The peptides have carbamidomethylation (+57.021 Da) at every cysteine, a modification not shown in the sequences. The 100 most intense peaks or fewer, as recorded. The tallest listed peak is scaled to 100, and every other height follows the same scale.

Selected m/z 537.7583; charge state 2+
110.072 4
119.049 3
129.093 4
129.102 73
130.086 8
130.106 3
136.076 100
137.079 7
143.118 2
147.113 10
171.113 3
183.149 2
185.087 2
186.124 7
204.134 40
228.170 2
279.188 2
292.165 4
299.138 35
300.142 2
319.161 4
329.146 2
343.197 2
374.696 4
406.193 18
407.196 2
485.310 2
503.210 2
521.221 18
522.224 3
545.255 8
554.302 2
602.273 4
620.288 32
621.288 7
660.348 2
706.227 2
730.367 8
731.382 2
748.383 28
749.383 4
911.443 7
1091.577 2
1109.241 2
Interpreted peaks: 147.113 is y1 +K, 204.134 is y2 +G, 319.161 is y3 +D, 406.193 is y4 +S, 521.221 is y5 +D, 620.288 is y6 +V, 748.383 is y7 +K, 374.696 is y7++, 911.443 is y8 +Y, 554.302 is b4, 129.102 is y1-H2O, 130.086 is y1-NH3, 186.124 is y2-H2O, 503.210 is y5-H2O, 602.273 is y6-H2O, 730.367 is y7-H2O, 299.138 is a2, 228.170 is int(KV), 292.165 is int(YK), 343.197 is int(KVD), 136.076 is imm Y, 130.106 is y1-H2O iso1, 137.079 is imm Y iso1, 300.142 is a2 iso1, 407.196 is y4 iso1, 522.224 is y5 iso1, 621.288 is y6 iso1, 749.383 is y7 iso1
Proposed sequence: YYKVDSDGK [confident, 99%]
Mods: none | Theoretical neutral mass: 1073.5029 Da | Error: -0.8 ppm | Cleavages seen: 8 of 8 | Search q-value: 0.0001 | Protein match: Ubiquitin-ribosomal protein eS31 fusion protein (ubi::crp-6, P14799) | Protein's organism: Neurospora crassa | Measured neutral mass: 1073.502 Da | Order not shown by the fragments: none

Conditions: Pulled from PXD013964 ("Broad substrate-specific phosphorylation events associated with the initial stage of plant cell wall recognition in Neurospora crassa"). Material from Neurospora crassa was analysed. The sample: strain: FGSC 2489; genotype: wild type; medium: Vogel's salts, pre-grown on 2% sucrose; treatment: glucomannodextrins; dose: 2 mM; time: 2 minute. Proteins were digested with trypsin. The mass spectrometer was Q Exactive.